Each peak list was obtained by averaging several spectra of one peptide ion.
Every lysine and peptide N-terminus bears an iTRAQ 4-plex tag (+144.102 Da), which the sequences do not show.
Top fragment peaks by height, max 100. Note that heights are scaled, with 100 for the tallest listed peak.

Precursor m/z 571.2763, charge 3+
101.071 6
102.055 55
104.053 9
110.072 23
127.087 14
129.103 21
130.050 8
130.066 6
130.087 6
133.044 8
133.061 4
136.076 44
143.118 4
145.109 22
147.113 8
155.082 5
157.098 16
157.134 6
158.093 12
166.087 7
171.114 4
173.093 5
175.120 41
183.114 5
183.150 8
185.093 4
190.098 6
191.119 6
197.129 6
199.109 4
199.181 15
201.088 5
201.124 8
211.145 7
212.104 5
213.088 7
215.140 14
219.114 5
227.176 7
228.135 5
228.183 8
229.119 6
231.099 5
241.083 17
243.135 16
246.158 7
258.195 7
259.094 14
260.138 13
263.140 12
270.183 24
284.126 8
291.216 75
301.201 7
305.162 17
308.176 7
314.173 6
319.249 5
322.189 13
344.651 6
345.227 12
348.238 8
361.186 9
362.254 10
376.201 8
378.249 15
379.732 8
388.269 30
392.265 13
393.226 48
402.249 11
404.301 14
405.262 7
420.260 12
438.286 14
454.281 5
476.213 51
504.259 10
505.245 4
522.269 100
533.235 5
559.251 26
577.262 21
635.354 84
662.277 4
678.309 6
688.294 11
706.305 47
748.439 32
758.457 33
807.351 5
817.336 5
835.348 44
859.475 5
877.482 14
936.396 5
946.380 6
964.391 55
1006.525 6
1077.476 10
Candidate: DTDTEEELIEAFR, 99%
Molecular formula: C70[13C]3H114N17[15N]O29 | Monoisotopic mass: 1710.8070 Da | Matched intensity: 59% | Backbone bonds with an ion: 12 of 12 | Protein match: Calmodulin (CAM, P62203) | Order taken from the database: none
Assigned peaks: y1 (175.120) | y2 (322.189) | y3 (393.226) | y4 (522.269) | y5 (635.354) | y6 (748.439) | y7 (877.482) | y8 (1006.525) | b1 (260.138) | b2 (361.186) | b3 (476.213) | b4 (577.262) | b5 (706.305) | b6 (835.348) | b7 (964.391) | b8 (1077.476) | y1-NH3 (158.093) | y2-NH3 (305.162) | y3-NH3 (376.201) | y4-H2O (504.259) | y4-NH3 (505.245) | y7-H2O (859.475) | b4-H2O (559.251) | b5-H2O (688.294) | b6-H2O (817.336) | b7-H2O (946.380) | a5 (678.309) | a6 (807.351) | a7 (936.396) | internal EA-CO (173.093) | internal AF-CO (191.119) | internal LI-CO (199.181) | internal EA (201.088) | internal TE-H2O (213.088) | internal EL-CO (215.140) | internal AF (219.114) | internal LI (227.176) | internal TE (231.099) | internal EE-H2O (241.083) | internal EL (243.135) | internal EE (259.094) | internal IEA (314.173) | immonium E (102.055) | intact tag (145.109)

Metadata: The sample material stems from Plasmodium falciparum. Precursors were fragmented using HCD.